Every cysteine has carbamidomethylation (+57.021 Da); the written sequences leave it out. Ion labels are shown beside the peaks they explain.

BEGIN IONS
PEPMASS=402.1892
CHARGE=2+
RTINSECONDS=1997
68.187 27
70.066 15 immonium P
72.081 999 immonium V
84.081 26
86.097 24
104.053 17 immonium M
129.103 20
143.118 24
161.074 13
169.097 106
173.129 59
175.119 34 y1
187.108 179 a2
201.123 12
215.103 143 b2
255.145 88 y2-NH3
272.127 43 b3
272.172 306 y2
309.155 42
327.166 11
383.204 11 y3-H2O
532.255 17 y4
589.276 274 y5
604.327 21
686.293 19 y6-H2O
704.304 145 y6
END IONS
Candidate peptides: {"VDGMEPR": 0.99}
Theoretical neutral mass: 802.3643 Da; Precursor mass error: -0.6 ppm; Intensity explained: 86%; Bonds covered: 5 of 6; Order taken from the database: M4-E5

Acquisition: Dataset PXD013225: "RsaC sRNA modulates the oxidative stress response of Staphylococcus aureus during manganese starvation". The biological material was derived from Staphylococcus aureus. Digest: trypsin.